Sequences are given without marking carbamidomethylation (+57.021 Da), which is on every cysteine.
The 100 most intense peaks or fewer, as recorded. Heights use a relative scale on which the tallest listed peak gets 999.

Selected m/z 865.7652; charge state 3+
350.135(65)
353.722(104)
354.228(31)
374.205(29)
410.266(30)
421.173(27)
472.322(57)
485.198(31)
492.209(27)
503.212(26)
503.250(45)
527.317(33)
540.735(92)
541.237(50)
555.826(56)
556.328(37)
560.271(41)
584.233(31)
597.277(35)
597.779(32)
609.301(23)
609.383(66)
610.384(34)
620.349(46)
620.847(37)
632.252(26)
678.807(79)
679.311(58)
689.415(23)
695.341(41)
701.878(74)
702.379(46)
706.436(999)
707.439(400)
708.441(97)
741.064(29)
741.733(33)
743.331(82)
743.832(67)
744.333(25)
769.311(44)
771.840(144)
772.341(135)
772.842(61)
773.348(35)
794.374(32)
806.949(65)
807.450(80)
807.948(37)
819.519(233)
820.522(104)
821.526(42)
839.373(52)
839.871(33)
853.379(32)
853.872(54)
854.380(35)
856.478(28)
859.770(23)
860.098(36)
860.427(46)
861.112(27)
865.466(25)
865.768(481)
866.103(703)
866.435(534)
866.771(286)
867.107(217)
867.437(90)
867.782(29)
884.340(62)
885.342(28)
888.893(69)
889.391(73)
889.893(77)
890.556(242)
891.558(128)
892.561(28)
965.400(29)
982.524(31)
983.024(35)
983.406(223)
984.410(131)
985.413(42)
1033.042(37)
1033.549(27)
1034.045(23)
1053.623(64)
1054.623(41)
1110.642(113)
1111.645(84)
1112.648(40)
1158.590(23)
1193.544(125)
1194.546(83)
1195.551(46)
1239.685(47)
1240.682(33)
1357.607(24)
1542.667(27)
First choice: DSGDGVTHDVPIYEGYALPHAILR, probability 99%
PTMs: none
Molecular formula: C116H175N31O37
Monoisotopic mass: 2594.2765 Da
Mass error: -1.1 ppm
Backbone bonds with an ion: 15 of 23
Precursor neutral mass: 2594.274 Da
Residues the ladder does not order: D1-V6, A21-R24
Peak labels: 472.322 = y4; 609.383 = y5; 706.436 = y6; 353.722 = y6++; 819.519 = y7; 410.266 = y7++; 890.556 = y8; 1053.623 = y9; 527.317 = y9++; 1110.642 = y10; 555.826 = y10++; 1239.685 = y11; 620.349 = y11++; 701.878 = y12++; 806.949 = y14++; 856.478 = y15++; 982.524 = y17++; 1033.042 = y18++; 632.252 = b7; 769.311 = b8; 884.340 = b9; 983.406 = b10; 492.209 = b10++; 540.735 = b11++; 1193.544 = b12; 597.277 = b12++; 678.807 = b13++; 743.331 = b14++; 1542.667 = b15; 771.840 = b15++; 853.379 = b16++; 888.893 = b17++; 689.415 = y6-NH3; 965.400 = b10-H2O; 859.770 = parent-H2O+++; 865.768 = parent+++; 350.135 = internal YEG; 374.205 = internal PIY; 421.173 = internal EGYA; 503.250 = internal PIYE; 560.271 = internal PIYEG; 541.237 = b11++ 13C; 556.328 = y10++ 13C; 597.779 = b12++ 13C; 610.384 = y5 13C; 620.847 = y11++ 13C; 679.311 = b13++ 13C; 702.379 = y12++ 13C; 707.439 = y6 13C; 708.441 = y6 13C2; 743.832 = b14++ 13C; 744.333 = b14++ 13C2; 772.341 = b15++ 13C; 772.842 = b15++ 13C2; 773.348 = b15++ 13C3; 807.450 = y14++ 13C; 807.948 = y14++ 13C2; 820.522 = y7 13C; 821.526 = y7 13C2; 860.098 = parent-H2O+++ 13C; 860.427 = parent-H2O+++ 13C2; 866.103 = parent+++ 13C; 866.435 = parent+++ 13C2; 866.771 = parent+++ 13C3; 885.342 = b9 13C; 889.391 = b17++ 13C; 889.893 = b17++ 13C2; 891.558 = y8 13C; 892.561 = y8 13C2; 983.024 = y17++ 13C; 984.410 = b10 13C; 985.413 = b10 13C2; 1033.549 = y18++ 13C; 1034.045 = y18++ 13C2; 1054.623 = y9 13C; 1111.645 = y10 13C; 1112.648 = y10 13C2; 1194.546 = b12 13C; 1195.551 = b12 13C2; 1240.682 = y11 13C

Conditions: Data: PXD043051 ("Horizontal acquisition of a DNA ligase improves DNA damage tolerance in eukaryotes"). In terms of species, the sample is from Adineta vaga. The sample: material: whole animal soluble protein extract. The protease used was trypsin. Mass spectrometer used: timsTOF Pro.